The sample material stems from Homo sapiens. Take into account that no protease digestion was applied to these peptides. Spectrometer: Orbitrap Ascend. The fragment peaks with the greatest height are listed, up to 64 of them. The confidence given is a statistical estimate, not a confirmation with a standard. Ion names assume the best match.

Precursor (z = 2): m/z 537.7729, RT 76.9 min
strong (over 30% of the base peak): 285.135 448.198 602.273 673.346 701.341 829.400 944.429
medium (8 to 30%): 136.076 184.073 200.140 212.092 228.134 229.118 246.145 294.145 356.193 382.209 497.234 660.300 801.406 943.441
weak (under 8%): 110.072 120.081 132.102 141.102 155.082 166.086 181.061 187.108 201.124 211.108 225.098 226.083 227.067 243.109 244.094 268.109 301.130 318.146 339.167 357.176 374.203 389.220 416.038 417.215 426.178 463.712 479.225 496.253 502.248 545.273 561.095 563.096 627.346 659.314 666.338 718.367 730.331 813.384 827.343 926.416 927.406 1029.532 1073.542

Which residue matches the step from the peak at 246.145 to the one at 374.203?
Gap of 128.058 observed, consistent with residue mass 128.059 for glutamine (Q).

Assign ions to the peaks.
{"132.102": "y1", "246.145": "y2", "374.203": "y3", "627.346": "y6", "285.135": "b2", "448.198": "b3", "602.273": "b5", "701.341": "b6", "829.400": "b7", "943.441": "b8", "228.134": "y2-H2O", "229.118": "y2-NH3", "356.193": "y3-H2O", "357.176": "y3-NH3", "926.416": "b8-NH3", "463.712": "b8-NH3 2+", "673.346": "a6", "801.406": "a7", "155.082": "int(PG)", "243.109": "int(QN)", "301.130": "int(HY)", "318.146": "int(YPG)", "382.209": "int(PGVQ)", "417.215": "int(YPGV)", "496.253": "int(PGVQN)", "110.072": "Imm-H", "120.081": "Imm-F", "136.076": "Imm-Y"}

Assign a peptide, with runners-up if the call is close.
FHYPGVQNL, probability 99%

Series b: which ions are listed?
b2, b3, b5, b6, b7 and b8.

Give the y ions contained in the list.
y1, y2, y3 and y6.

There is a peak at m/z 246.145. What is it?
The identity of the m/z 246.145 peak is y2: the last 2 residues (NL), charge 1+.